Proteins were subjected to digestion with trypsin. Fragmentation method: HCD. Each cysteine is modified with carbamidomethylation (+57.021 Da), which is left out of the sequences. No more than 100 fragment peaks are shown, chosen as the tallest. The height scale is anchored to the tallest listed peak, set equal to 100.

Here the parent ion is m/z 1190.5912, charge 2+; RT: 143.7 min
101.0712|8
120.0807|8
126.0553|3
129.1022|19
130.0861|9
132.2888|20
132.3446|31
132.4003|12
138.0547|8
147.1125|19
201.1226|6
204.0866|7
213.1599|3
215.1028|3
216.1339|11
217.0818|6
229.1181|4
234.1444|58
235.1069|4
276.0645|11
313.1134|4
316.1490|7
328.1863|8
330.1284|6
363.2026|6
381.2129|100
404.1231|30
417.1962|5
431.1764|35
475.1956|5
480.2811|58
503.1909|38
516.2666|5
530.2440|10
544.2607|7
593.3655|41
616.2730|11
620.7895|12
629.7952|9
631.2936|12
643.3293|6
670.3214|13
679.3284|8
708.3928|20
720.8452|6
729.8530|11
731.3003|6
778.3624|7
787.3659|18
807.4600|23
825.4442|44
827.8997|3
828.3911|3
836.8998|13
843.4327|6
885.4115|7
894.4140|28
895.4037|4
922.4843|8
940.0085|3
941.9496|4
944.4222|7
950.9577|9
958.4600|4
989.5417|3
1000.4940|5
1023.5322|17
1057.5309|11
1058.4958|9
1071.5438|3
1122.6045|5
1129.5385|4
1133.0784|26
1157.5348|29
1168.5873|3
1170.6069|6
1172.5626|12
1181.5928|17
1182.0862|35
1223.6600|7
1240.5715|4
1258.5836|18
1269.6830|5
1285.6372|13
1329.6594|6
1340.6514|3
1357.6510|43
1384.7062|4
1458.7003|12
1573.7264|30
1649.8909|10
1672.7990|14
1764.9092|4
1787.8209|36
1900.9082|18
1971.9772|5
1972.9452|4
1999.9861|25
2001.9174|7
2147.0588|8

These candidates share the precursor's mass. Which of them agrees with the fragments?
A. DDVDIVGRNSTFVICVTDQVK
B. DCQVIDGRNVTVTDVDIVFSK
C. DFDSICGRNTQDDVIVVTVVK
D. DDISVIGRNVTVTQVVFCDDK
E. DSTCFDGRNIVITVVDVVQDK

B; DCQVIDGRNVTVTDVDIVFSK. The counts of b and y ions that match are 4 for A, 39 for B, 2 for C, 8 for D and 2 for E.

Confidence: 99%
Fragment matches: 101.0712 (imm. Q), 120.0807 (imm. F), 129.1022 (y1-H2O), 130.0861 (y1-NH3), 147.1125 (y1), 201.1226 (internal VT), 213.1599 (internal VI), 215.1028 (internal DV), 216.1339 (y2-H2O), 217.0818 (internal TD), 229.1181 (internal ID), 234.1444 (y2), 235.1069 (internal FS), 276.0645 (b2), 316.1490 (internal VTD), 328.1863 (internal VID), 330.1284 (internal DVD), 363.2026 (y3-H2O), 381.2129 (y3), 404.1231 (b3), 417.1962 (internal TVTD), 431.1764 (internal TDVD), 475.1956 (a4), 480.2811 (y4), 503.1909 (b4), 593.3655 (y5), 616.2730 (b5), 620.7895 (b11-H2O 2+), 629.7952 (b11 2+), 670.3214 (b12-H2O 2+), 679.3284 (b12 2+), 708.3928 (y6), 720.8452 (b13-H2O 2+), 729.8530 (b13 2+), 731.3003 (b6), 778.3624 (b14-H2O 2+), 787.3659 (b14 2+), 807.4600 (y7), 825.4442 (y15 2+), 827.8997 (b15-H2O 2+), 828.3911 (b15-NH3 2+), 836.8998 (b15 2+), 885.4115 (b16-H2O 2+), 894.4140 (b16 2+), 922.4843 (y8), 941.9496 (b17-H2O 2+), 944.4222 (b8), 950.9577 (b17 2+), 1000.4940 (b18 2+), 1023.5322 (y9), 1122.6045 (y10), 1129.5385 (a10), 1133.0784 (y20 2+), 1157.5348 (b10), 1181.5928 (precursor-H2O 2+), 1182.0862 (precursor-NH3 2+), 1223.6600 (y11), 1240.5715 (b11-H2O), 1258.5836 (b11), 1329.6594 (a12), 1357.6510 (b12), 1458.7003 (b13), 1573.7264 (b14), 1649.8909 (y15), 1672.7990 (b15), 1764.9092 (y16), 1787.8209 (b16), 1900.9082 (b17), 1971.9772 (a18), 1999.9861 (b18), 2147.0588 (b19)